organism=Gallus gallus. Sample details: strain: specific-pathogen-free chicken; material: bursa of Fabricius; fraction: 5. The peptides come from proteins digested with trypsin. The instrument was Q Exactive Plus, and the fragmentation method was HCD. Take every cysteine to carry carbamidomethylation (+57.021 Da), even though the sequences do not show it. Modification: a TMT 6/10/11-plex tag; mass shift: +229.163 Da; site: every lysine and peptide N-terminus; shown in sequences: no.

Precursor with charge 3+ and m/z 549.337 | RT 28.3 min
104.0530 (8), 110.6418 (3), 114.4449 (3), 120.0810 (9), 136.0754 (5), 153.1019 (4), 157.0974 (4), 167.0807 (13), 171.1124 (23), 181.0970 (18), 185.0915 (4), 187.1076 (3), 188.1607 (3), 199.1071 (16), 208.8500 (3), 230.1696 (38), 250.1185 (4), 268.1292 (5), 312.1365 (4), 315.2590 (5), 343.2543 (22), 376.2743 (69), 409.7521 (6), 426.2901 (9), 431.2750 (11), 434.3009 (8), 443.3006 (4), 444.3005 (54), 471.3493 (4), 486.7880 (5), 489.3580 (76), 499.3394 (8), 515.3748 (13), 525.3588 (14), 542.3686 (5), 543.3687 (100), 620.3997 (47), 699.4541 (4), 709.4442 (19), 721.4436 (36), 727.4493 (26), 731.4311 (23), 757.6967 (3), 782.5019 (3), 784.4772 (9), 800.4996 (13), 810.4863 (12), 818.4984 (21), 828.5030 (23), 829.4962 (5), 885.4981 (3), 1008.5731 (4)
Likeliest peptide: LTVPSTPTMLK - firm, 99%
Modified residues: only the fixed ones | Matched intensity: 84% | Bonds covered: 9 of 10 | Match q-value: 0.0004
Peak labels:
104.0530 8 immonium M
110.6418 3 unknown
114.4449 3 unknown
120.0810 9 unknown
136.0754 5 unknown
153.1019 4 unknown
157.0974 4 internal PS-CO
167.0807 13 internal PS-H2O
171.1124 23 internal TP-CO
181.0970 18 internal TP-H2O
185.0915 4 internal PS
187.1076 3 unknown
188.1607 3 unknown
199.1071 16 internal TP
208.8500 3 unknown
230.1696 38 tag ion
250.1185 4 unknown
268.1292 5 unknown
312.1365 4 unknown
315.2590 5 a1
343.2543 22 b1
376.2743 69 y1
409.7521 6 y5^2
426.2901 9 b2-H2O
431.2750 11 unknown
434.3009 8 unknown
443.3006 4 unknown
444.3005 54 b2
471.3493 4 y2-H2O
486.7880 5 unknown
489.3580 76 y2
499.3394 8 unknown
515.3748 13 a3
525.3588 14 b3-H2O
542.3686 5 unknown
543.3687 100 b3
620.3997 47 y3
699.4541 4 a5
709.4442 19 b5-H2O
721.4436 36 y4
727.4493 26 b5
731.4311 23 unknown
757.6967 3 unknown
782.5019 3 unknown
784.4772 9 unknown
800.4996 13 a6
810.4863 12 b6-H2O
818.4984 21 y5
828.5030 23 b6
829.4962 5 unknown
885.4981 3 unknown
1008.5731 4 unknown